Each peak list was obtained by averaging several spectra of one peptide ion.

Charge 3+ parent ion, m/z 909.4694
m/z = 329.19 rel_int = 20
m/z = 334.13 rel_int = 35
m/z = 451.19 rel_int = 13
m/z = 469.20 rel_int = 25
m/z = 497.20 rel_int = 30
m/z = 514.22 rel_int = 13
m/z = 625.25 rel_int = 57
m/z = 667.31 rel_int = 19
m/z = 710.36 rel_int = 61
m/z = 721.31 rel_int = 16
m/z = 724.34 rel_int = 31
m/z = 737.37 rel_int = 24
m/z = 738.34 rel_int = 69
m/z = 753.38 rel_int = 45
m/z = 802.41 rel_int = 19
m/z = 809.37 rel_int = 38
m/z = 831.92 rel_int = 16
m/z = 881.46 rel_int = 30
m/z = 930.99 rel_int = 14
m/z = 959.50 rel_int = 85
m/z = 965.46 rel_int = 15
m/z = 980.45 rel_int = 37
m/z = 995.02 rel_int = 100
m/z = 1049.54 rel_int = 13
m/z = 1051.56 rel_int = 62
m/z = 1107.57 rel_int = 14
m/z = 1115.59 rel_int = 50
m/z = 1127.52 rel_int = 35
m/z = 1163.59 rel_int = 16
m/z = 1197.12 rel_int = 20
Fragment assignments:
- 329.19: y3 +PGR
- 710.36: y6 +PFH
- 1049.54: y9 +PEI
- 1163.59: y11 +GG
- 831.92: y16 2+
- 881.46: y17 2+ +V
- 930.99: y18 2+ +V
- 959.50: y19 2+ +G
- 995.02: y20 2+ +A
- 1051.56: y21 2+ +L
- 1115.59: y22 2+ +Q
- 1197.12: y23 2+ +Y
- 334.13: b3 +ADF
- 497.20: b4 +Y
- 625.25: b5 +Q
- 738.34: b6 +L
- 809.37: b7 +A
- 965.46: b9 +GV
- 721.31: b6-NH3
- 469.20: a4
Match: ADFYQLAGVVAVEVTGGPEIPFHPGR
Reliability: good, 90%
Lower-ranked matches: none found
Modifications: none; Monoisotopic mass: 2725.3864 Da; Backbone bonds with an ion: 12 of 25; Order taken from the database: A1-F3, A11-T15, P18-I20, P21-H23, P24-R26

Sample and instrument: Sampled organism(s): Zea mays. The technique used to fragment the peptides was CID.